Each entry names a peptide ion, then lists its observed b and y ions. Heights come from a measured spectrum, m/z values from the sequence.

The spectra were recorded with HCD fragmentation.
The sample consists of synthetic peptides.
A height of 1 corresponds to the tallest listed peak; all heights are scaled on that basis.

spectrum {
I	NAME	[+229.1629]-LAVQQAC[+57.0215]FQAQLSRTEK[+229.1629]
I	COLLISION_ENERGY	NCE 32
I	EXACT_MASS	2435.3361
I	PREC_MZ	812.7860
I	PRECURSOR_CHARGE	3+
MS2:
343.25:1.00 <b1>
376.28:0.61 <y1>
414.29:0.93 <b2>
425.25:0.07 <y5++>
481.80:0.08 <y6++>
505.32:0.17 <y2>
513.36:0.66 <b3>
545.82:0.12 <y7++>
581.34:0.08 <y8++>
606.37:0.24 <y3>
641.42:0.41 <b4>
645.37:0.15 <y9++>
718.91:0.09 <y10++>
769.48:0.36 <b5>
798.92:0.14 <y11++>
834.44:0.38 <y12++>
840.51:0.28 <b6>
849.50:0.10 <y5>
898.47:0.20 <y13++>
962.50:0.33 <y14++>
1000.54:0.15 <b7>
1012.03:0.20 <y15++>
1031.04:0.08 <b16++>
1047.55:0.28 <y16++>
1147.61:0.07 <b8>
1275.67:0.06 <b9>
}

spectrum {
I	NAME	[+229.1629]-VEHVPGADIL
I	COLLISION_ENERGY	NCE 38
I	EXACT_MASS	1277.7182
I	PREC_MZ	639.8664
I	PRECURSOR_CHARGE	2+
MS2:
132.10:0.01 <y1>
245.19:0.04 <y2>
329.24:0.10 <b1>
396.23:0.03 <b5++>
424.75:0.11 <b6++>
458.28:0.34 <b2>
460.26:0.05 <b7++>
517.78:0.46 <b8++>
574.32:0.01 <b9++>
585.32:0.14 <y6>
595.34:1.00 <b3>
694.41:0.68 <b4>
1034.55:0.04 <b8>
}

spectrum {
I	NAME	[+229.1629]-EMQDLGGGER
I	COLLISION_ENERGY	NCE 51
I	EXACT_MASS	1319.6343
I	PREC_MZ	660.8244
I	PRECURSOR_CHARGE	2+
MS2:
175.12:0.97 <y1>
238.12:0.02 <y5++>
304.16:0.05 <y2>
359.21:1.00 <b1>
361.18:0.06 <y3>
418.20:0.08 <y4>
475.23:0.17 <y5>
490.25:0.45 <b2>
588.31:0.50 <y6>
618.31:0.21 <b3>
703.34:0.05 <y7>
733.34:0.78 <b4>
846.42:0.02 <b5>
903.44:0.02 <b6>
960.47:0.01 <b7>
962.44:0.04 <y9>
}